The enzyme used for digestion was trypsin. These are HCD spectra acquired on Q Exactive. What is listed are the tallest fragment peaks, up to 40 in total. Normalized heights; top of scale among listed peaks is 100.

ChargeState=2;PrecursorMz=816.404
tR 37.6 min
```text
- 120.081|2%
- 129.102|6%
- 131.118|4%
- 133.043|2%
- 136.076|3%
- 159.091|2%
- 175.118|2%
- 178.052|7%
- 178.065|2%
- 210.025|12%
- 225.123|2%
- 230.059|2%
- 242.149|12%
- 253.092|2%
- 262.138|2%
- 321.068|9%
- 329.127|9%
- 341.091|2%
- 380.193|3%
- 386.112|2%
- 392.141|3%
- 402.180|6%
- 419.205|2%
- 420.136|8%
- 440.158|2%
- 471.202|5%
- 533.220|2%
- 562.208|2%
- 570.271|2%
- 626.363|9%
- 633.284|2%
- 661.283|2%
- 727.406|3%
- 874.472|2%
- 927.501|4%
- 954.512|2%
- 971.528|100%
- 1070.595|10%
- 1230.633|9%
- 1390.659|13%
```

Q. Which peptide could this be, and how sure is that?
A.
1. LQC[+57.0215]C[+57.0215]VPFTPVTGPR (0.99)

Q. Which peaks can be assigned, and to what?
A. 175.118 (y1); 626.363 (y6); 727.406 (y7); 874.472 (y8); 971.528 (y9); 1070.595 (y10); 1230.633 (y11); 1390.659 (y12); 242.149 (b2); 402.180 (b3); 562.208 (b4); 661.283 (b5); 954.512 (y9-NH3); 225.123 (b2-NH3); 633.284 (a5); 321.068 (int C[+57.0215]C[+57.0215]); 420.136 (int C[+57.0215]C[+57.0215]V); 120.081 (imm(F)); 133.043 (imm(C(cam)))

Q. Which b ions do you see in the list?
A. b2, b3, b4 and b5.

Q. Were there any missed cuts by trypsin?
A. The peptide contains none.

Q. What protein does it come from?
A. Uncharacterized protein (At2g23390, A0A178W2B7), residues 186 to 199 (other genes whose proteins hold it: 1).